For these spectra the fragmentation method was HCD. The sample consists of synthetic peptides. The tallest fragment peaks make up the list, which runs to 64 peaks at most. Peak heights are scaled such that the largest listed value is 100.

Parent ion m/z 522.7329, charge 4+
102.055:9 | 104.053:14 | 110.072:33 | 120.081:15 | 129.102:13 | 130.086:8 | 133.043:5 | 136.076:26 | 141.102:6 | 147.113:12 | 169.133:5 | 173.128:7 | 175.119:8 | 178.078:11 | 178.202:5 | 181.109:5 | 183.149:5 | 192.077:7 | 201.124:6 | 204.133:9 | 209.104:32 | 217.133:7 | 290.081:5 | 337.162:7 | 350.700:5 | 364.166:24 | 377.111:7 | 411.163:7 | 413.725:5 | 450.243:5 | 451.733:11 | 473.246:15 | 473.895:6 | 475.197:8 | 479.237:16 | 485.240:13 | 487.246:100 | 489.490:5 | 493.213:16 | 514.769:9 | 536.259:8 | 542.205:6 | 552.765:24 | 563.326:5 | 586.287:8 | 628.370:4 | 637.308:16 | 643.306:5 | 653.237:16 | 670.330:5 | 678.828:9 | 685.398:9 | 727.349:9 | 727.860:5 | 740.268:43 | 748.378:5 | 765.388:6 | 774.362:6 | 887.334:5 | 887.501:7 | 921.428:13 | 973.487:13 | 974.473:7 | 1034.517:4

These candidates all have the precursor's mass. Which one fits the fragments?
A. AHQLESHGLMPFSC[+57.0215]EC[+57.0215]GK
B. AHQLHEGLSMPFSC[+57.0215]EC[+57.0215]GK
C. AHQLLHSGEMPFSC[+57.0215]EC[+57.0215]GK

C fits best.

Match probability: 99%
Peaks accounted for: y_1 +K 147.113 | y_2 +G 204.133 | y_3 +C[+57.0215] 364.166 | y_4 +E 493.213 | y_5 +C[+57.0215] 653.237 | y_6 +S 740.268 | y_7 +F 887.334 | b_2 +AH 209.104 | b_3 +Q 337.162 | b_4 +L 450.243 | b_5 +L 563.326 | b_6^2+ +H 350.700 | b_9 +SGE 973.487 | b_9^2+ 487.246 | b_10^2+ +M 552.765 | b_13^3+ +PFS 479.237 | y_1-H2O 129.102 | y_1-NH3 130.086 | y_4-H2O 475.197 | b_8-H2O^2+ 413.725 | a_2 181.109 | internal C[+57.0215]E 290.081 | internal SC[+57.0215]E 377.111 | internal HSGE 411.163 | imm. E 102.055 | imm. M 104.053 | imm. H 110.072 | imm. F 120.081 | imm. C(cam) 133.043